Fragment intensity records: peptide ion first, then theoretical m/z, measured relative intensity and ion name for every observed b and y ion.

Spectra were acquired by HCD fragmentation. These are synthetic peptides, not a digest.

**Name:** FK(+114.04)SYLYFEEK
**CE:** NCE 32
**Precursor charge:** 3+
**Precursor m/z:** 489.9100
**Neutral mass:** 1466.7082
m/z:147.113 I:160 id:y(1) | m/z:276.155 I:410 id:y(2) | m/z:276.637 I:80 id:y(4)^2+
m/z:358.169 I:90 id:y(5)^2+ | m/z:390.214 I:110 id:b(2) | m/z:405.198 I:260 id:y(3)
m/z:477.246 I:100 id:b(3) | m/z:552.266 I:999 id:y(4) | m/z:640.309 I:300 id:b(4)
m/z:715.330 I:779 id:y(5) | m/z:753.393 I:290 id:b(5) | m/z:828.414 I:90 id:y(6)
m/z:916.456 I:30 id:b(6) | m/z:1078.509 I:10 id:y(8)

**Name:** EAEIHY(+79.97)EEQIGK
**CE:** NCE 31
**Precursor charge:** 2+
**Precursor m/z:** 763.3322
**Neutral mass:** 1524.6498
m/z:147.113 I:340 id:y(1) | m/z:201.087 I:130 id:b(2) | m/z:204.134 I:999 id:y(2)
m/z:317.218 I:350 id:y(3) | m/z:330.130 I:360 id:b(3) | m/z:445.277 I:90 id:y(4)
m/z:476.676 I:10 id:b(7)^2+ | m/z:542.229 I:649 id:y(8)^2+ | m/z:580.273 I:170 id:b(5)
m/z:598.771 I:450 id:y(9)^2+ | m/z:605.227 I:20 id:b(9)^2+ | m/z:663.292 I:100 id:y(10)^2+
m/z:698.811 I:160 id:y(11)^2+ | m/z:703.362 I:110 id:y(6) | m/z:823.302 I:110 id:b(6)
m/z:946.392 I:410 id:y(7) | m/z:952.345 I:70 id:b(7) | m/z:1081.387 I:180 id:b(8)
m/z:1083.451 I:430 id:y(8) | m/z:1196.535 I:80 id:y(9) | m/z:1209.446 I:290 id:b(9)
m/z:1322.530 I:110 id:b(10) | m/z:1379.552 I:60 id:b(11)

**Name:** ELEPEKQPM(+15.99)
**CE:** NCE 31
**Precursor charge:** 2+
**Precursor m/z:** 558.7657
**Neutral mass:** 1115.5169
m/z:166.053 I:280 id:y(1) | m/z:243.134 I:350 id:b(2) | m/z:263.106 I:629 id:y(2)
m/z:372.177 I:120 id:b(3) | m/z:373.181 I:849 id:y(6)^2+ | m/z:391.165 I:60 id:y(3)
m/z:519.260 I:150 id:y(4) | m/z:648.302 I:80 id:y(5) | m/z:745.355 I:999 id:y(6)
m/z:854.425 I:60 id:b(7) | m/z:874.398 I:100 id:y(7) | m/z:951.478 I:20 id:b(8)

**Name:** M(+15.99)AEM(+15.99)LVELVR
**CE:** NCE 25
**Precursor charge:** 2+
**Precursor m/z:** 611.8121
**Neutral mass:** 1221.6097
m/z:175.119 I:470 id:y(1) | m/z:219.080 I:779 id:b(2) | m/z:274.187 I:280 id:y(2)
m/z:348.122 I:549 id:b(3) | m/z:387.271 I:350 id:y(3) | m/z:438.255 I:50 id:y(7)^2+
m/z:495.158 I:260 id:b(4) | m/z:502.776 I:180 id:y(8)^2+ | m/z:516.314 I:999 id:y(4)
m/z:538.294 I:40 id:y(9)^2+ | m/z:608.242 I:280 id:b(5) | m/z:615.382 I:969 id:y(5)
m/z:707.310 I:270 id:b(6) | m/z:728.466 I:629 id:y(6) | m/z:836.353 I:90 id:b(7)
m/z:875.502 I:749 id:y(7) | m/z:949.437 I:90 id:b(8) | m/z:1004.544 I:689 id:y(8)
m/z:1048.505 I:100 id:b(9) | m/z:1075.582 I:200 id:y(9)

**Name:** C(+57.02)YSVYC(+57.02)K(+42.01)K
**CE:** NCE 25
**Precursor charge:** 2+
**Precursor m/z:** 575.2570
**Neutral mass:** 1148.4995
m/z:147.113 I:190 id:y(1) | m/z:317.218 I:200 id:y(2) | m/z:324.101 I:230 id:b(2)
m/z:411.133 I:130 id:b(3) | m/z:477.249 I:70 id:y(3) | m/z:640.312 I:519 id:y(4)
m/z:739.381 I:200 id:y(5) | m/z:826.413 I:999 id:y(6)

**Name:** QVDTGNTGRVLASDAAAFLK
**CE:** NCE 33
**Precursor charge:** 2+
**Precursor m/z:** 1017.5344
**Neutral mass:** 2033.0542
m/z:147.113 I:526 id:y(1) | m/z:228.134 I:210 id:b(2) | m/z:260.197 I:894 id:y(2)
m/z:343.161 I:53 id:b(3) | m/z:407.265 I:736 id:y(3) | m/z:478.302 I:368 id:y(4)
m/z:549.340 I:210 id:y(5) | m/z:606.820 I:105 id:b(12)^2+ | m/z:620.377 I:579 id:y(6)
m/z:707.850 I:368 id:b(14)^2+ | m/z:743.368 I:579 id:b(15)^2+ | m/z:778.887 I:473 id:b(16)^2+
m/z:814.405 I:368 id:b(17)^2+ | m/z:822.436 I:105 id:y(8) | m/z:846.457 I:999 id:y(17)^2+
m/z:893.473 I:158 id:y(9) | m/z:903.971 I:105 id:y(18)^2+ | m/z:1141.596 I:210 id:b(11)
m/z:1212.633 I:158 id:b(12) | m/z:1414.692 I:421 id:b(14) | m/z:1556.766 I:105 id:b(16)
m/z:1627.803 I:210 id:b(17) | m/z:1774.872 I:105 id:b(18)

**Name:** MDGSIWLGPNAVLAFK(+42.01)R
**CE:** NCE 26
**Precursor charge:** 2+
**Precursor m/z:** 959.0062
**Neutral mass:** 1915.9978
m/z:175.119 I:30 id:y(1) | m/z:304.096 I:10 id:b(3) | m/z:345.224 I:20 id:y(2)
m/z:391.128 I:60 id:b(4) | m/z:492.293 I:50 id:y(3) | m/z:504.212 I:50 id:b(5)
m/z:557.822 I:30 id:y(10)^2+ | m/z:563.330 I:70 id:y(4) | m/z:614.364 I:10 id:y(11)^2+
m/z:676.414 I:80 id:y(5) | m/z:690.292 I:80 id:b(6) | m/z:707.404 I:80 id:y(12)^2+
m/z:775.482 I:30 id:y(6) | m/z:803.376 I:100 id:b(7) | m/z:846.520 I:10 id:y(7)
m/z:860.397 I:40 id:b(8) | m/z:1057.615 I:320 id:y(9) | m/z:1114.637 I:999 id:y(10)
m/z:1227.721 I:340 id:y(11) | m/z:1413.800 I:300 id:y(12)

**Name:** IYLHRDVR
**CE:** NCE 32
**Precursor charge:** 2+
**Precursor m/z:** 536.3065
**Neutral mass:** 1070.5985
m/z:175.119 I:140 id:y(1) | m/z:274.187 I:999 id:y(2) | m/z:277.155 I:50 id:b(2)
m/z:341.691 I:20 id:y(5)^2+ | m/z:389.214 I:20 id:y(3) | m/z:398.233 I:20 id:y(6)^2+
m/z:479.764 I:30 id:y(7)^2+ | m/z:683.399 I:20 id:b(5) | m/z:798.426 I:789 id:b(6)
m/z:897.494 I:30 id:b(7)

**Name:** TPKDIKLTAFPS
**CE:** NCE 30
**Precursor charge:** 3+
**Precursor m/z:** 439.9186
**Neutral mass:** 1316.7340
m/z:199.108 I:80 id:b(2) | m/z:203.103 I:999 id:y(2) | m/z:327.203 I:60 id:b(3)
m/z:342.208 I:20 id:b(6)^2+ | m/z:350.171 I:20 id:y(3) | m/z:398.750 I:40 id:b(7)^2+
m/z:442.230 I:220 id:b(4) | m/z:449.274 I:50 id:b(8)^2+ | m/z:484.792 I:180 id:b(9)^2+
m/z:555.314 I:140 id:b(5) | m/z:558.327 I:200 id:b(10)^2+ | m/z:683.409 I:80 id:b(6)
m/z:796.493 I:50 id:b(7) | m/z:897.540 I:20 id:b(8) | m/z:968.578 I:20 id:b(9)

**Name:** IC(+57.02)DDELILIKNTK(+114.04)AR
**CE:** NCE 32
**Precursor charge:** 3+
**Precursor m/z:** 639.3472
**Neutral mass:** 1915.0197
m/z:175.119 I:140 id:y(1) | m/z:246.156 I:40 id:y(2) | m/z:274.122 I:160 id:b(2)
m/z:389.149 I:30 id:b(3) | m/z:416.243 I:100 id:y(6)^2+ | m/z:472.785 I:90 id:y(7)^2+
m/z:488.294 I:70 id:y(3) | m/z:504.176 I:40 id:b(4) | m/z:529.327 I:170 id:y(8)^2+
m/z:585.870 I:170 id:y(9)^2+ | m/z:589.342 I:140 id:y(4) | m/z:633.218 I:320 id:b(5)
m/z:642.411 I:190 id:y(10)^2+ | m/z:703.385 I:609 id:y(5) | m/z:706.933 I:120 id:y(11)^2+
m/z:746.303 I:180 id:b(6) | m/z:764.446 I:230 id:y(12)^2+ | m/z:821.960 I:749 id:y(13)^2+
m/z:831.480 I:779 id:y(6) | m/z:859.387 I:120 id:b(7) | m/z:901.975 I:999 id:y(14)^2+
m/z:944.564 I:639 id:y(7) | m/z:1057.648 I:789 id:y(8) | m/z:1170.732 I:280 id:y(9)
m/z:1283.816 I:70 id:y(10)

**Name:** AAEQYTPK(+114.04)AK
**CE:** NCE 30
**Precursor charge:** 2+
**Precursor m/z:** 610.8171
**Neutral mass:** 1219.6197
m/z:143.081 I:270 id:b(2) | m/z:147.113 I:80 id:y(1) | m/z:218.150 I:50 id:y(2)
m/z:272.124 I:120 id:b(3) | m/z:400.183 I:110 id:b(4) | m/z:411.229 I:90 id:y(6)^2+
m/z:460.288 I:60 id:y(3) | m/z:557.341 I:999 id:y(4) | m/z:563.246 I:80 id:b(5)
m/z:658.388 I:599 id:y(5) | m/z:664.294 I:50 id:b(6) | m/z:821.452 I:749 id:y(6)
m/z:949.510 I:230 id:y(7) | m/z:1078.553 I:110 id:y(8)

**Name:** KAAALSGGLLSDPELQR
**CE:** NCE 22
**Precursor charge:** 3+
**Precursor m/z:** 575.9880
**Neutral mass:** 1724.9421
m/z:175.119 I:30 id:y(1) | m/z:271.176 I:10 id:b(3) | m/z:303.178 I:40 id:y(2)
m/z:321.682 I:759 id:y(5)^2+ | m/z:328.690 I:40 id:b(8)^2+ | m/z:342.214 I:40 id:b(4)
m/z:379.196 I:130 id:y(6)^2+ | m/z:385.232 I:190 id:b(9)^2+ | m/z:416.262 I:50 id:y(3)
m/z:422.712 I:110 id:y(7)^2+ | m/z:441.774 I:270 id:b(10)^2+ | m/z:455.298 I:120 id:b(5)
m/z:479.254 I:190 id:y(8)^2+ | m/z:485.290 I:170 id:b(11)^2+ | m/z:535.796 I:10 id:y(9)^2+
m/z:542.330 I:40 id:b(6) | m/z:542.803 I:230 id:b(12)^2+ | m/z:545.304 I:40 id:y(4)
m/z:564.306 I:40 id:y(10)^2+ | m/z:591.330 I:10 id:b(13)^2+ | m/z:599.351 I:20 id:b(7)
m/z:636.333 I:10 id:y(12)^2+ | m/z:642.357 I:999 id:y(5) | m/z:655.851 I:20 id:b(14)^2+
m/z:656.373 I:270 id:b(8) | m/z:712.393 I:10 id:b(15)^2+ | m/z:757.384 I:300 id:y(6)
m/z:769.457 I:959 id:b(9) | m/z:844.416 I:729 id:y(7) | m/z:882.541 I:200 id:b(10)
m/z:957.500 I:110 id:y(8) | m/z:969.573 I:40 id:b(11) | m/z:1084.600 I:140 id:b(12)

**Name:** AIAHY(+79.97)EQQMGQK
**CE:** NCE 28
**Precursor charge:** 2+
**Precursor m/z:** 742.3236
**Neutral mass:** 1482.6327
m/z:147.113 I:120 id:y(1) | m/z:185.128 I:100 id:b(2) | m/z:332.193 I:210 id:y(3)
m/z:393.224 I:130 id:b(4) | m/z:463.233 I:130 id:y(4) | m/z:511.211 I:80 id:b(8)^2+
m/z:591.292 I:40 id:y(5) | m/z:614.744 I:759 id:y(9)^2+ | m/z:636.254 I:90 id:b(5)
m/z:650.263 I:999 id:y(10)^2+ | m/z:706.805 I:100 id:y(11)^2+ | m/z:719.350 I:60 id:y(6)
m/z:765.297 I:80 id:b(6) | m/z:848.393 I:150 id:y(7) | m/z:893.355 I:110 id:b(7)
m/z:1021.414 I:200 id:b(8) | m/z:1091.423 I:320 id:y(8) | m/z:1152.454 I:130 id:b(9)
m/z:1209.476 I:100 id:b(10) | m/z:1228.482 I:110 id:y(9) | m/z:1299.519 I:80 id:y(10)
m/z:1337.534 I:80 id:b(11)